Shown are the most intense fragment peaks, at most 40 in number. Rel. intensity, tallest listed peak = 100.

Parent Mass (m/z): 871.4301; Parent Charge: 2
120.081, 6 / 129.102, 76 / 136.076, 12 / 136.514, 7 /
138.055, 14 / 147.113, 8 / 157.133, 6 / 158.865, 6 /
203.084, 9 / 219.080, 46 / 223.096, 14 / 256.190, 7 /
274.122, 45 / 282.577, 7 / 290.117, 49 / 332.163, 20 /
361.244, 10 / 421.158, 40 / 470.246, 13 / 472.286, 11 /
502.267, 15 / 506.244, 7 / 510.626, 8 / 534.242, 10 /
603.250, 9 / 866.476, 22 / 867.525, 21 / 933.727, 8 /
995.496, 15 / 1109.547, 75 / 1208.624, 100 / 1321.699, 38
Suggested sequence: M[+15.9949]AAMLVNEFTEQTIK
Conf.: 0.90
Alternative assignments: MAAM[+15.9949]LVNEFTEQTIK (0.05)
Modifications: oxidation on M1 | Explained intensity: 74% | Bond coverage: 8 of 14 | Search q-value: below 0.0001 | From protein: 2,3-bisphosphoglycerate-independent phosphoglycerate mutase (apgM, A0A060HI05) | Protein's organism: Nitrososphaera viennensis | Neutral mass: 1740.846 Da
Assignments for the first candidate:
120.081, 6 "Imm-F" / 129.102, 76 "y(1)-H2O" / 136.076, 12 "none" / 136.514, 7 "none" /
138.055, 14 "none" / 147.113, 8 "y(1)" / 157.133, 6 "none" / 158.865, 6 "none" /
203.084, 9 "int AM" / 219.080, 46 "b(2)" / 223.096, 14 "none" / 256.190, 7 "none" /
274.122, 45 "int AAM" / 282.577, 7 "none" / 290.117, 49 "b(3)" / 332.163, 20 "none" /
361.244, 10 "y(3)" / 421.158, 40 "b(4)" / 470.246, 13 "b(5)-CH4SO" / 472.286, 11 "none" /
502.267, 15 "none" / 506.244, 7 "a(5)" / 510.626, 8 "none" / 534.242, 10 "b(5)" /
603.250, 9 "none" / 866.476, 22 "none" / 867.525, 21 "none" / 933.727, 8 "none" /
995.496, 15 "y(8)" / 1109.547, 75 "y(9)" / 1208.624, 100 "y(10)" / 1321.699, 38 "y(11)"

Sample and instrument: Material from Nitrososphaera viennensis EN76 was analysed. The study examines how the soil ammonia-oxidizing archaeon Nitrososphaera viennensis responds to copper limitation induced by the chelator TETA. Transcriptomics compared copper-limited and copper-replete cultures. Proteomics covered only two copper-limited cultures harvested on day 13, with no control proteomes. Conditions of this sample: strain: EN76; material: cells; treatment: copper limitation (TETA chelator); time: 13 days; extract: TRIzol protein extract. The proteins had been digested by trypsin. Spectra were acquired on Q Exactive Plus. Multiply charged fragments may be listed at their singly charged m/z, since the data were charge-deconvoluted.